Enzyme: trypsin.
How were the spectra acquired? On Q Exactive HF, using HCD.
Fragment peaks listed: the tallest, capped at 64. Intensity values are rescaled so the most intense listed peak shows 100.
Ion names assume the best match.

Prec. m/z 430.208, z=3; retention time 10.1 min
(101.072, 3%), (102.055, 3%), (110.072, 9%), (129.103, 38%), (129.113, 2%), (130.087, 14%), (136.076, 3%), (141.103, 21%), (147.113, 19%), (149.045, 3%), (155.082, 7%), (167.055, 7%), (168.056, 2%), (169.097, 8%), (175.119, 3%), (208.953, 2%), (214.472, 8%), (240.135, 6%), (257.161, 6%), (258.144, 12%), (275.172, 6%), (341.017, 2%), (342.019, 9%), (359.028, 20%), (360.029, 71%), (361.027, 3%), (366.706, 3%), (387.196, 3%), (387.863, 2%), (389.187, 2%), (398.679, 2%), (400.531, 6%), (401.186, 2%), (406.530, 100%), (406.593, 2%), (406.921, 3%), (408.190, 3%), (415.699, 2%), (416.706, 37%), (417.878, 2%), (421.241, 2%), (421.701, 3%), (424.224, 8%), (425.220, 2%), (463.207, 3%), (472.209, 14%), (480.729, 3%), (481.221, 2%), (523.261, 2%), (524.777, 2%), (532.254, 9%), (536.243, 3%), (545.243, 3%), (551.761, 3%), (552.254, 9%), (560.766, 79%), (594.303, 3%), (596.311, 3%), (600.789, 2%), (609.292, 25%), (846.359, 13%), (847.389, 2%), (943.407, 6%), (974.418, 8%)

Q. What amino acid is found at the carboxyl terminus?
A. Lysine [K].

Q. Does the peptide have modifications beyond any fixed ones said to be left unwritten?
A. No modifications to list.

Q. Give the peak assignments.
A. 147.113 = y1 | 275.172 = y2 | 366.706 = y6^2+ | 532.254 = y9^2+ | 560.766 = y10^2+ | 609.292 = y11^2+ | 406.530 = y11^3+ | 169.097 = b2 | 129.103 = y1-H2O | 130.087 = y1-NH3 | 257.161 = y2-H2O | 258.144 = y2-NH3 | 551.761 = y10-H2O^2+ | 552.254 = y10-NH3^2+ | 141.103 = a2 | 101.072 = imm Q | 102.055 = imm E | 129.113 = imm R

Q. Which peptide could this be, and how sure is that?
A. APGSEDRATEQK
Probability correct: 90%